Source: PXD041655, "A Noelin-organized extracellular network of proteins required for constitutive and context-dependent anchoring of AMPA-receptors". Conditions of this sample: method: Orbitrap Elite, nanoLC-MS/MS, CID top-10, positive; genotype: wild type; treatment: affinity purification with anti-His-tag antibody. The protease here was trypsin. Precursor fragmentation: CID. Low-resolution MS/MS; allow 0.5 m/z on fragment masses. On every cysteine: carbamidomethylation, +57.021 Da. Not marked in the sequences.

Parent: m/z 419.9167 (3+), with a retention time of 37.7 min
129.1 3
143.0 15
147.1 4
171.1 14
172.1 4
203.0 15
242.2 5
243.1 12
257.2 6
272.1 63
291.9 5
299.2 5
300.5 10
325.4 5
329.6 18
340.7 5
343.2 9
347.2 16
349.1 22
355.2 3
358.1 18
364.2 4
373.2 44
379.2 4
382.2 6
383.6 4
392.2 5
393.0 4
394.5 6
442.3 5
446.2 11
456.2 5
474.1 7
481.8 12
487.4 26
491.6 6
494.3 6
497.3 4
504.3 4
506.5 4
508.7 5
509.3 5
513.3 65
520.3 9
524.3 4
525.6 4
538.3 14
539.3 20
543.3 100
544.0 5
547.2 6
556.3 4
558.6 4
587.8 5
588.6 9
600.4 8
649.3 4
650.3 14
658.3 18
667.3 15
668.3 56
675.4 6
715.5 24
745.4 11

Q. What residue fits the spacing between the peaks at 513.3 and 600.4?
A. Delta = 87.1; match: serine (S) (residue mass 87.0).

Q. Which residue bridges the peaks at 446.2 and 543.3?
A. Spacing 97.1 -> proline (P), residue mass 97.1.

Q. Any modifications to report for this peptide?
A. None to report.

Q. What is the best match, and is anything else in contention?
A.
  KLTGISDPVTVK (0.99)

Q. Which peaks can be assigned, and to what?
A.
ion	m/z
y5	543.3
b5	513.3
y5 2+	272.1
y7 2+	373.2
b7	715.5
b7-H2O 2+	349.1
y6	658.3
b7 2+	358.1
y6 2+	329.6
y3	347.2
y7	745.4
y4	446.2
b3	343.2
b6	600.4
b4-H2O	382.2
b5 2+	257.2
b2	242.2
b9 2+	456.2
y1	147.1

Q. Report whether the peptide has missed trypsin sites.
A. The sequence shows 1: after K1.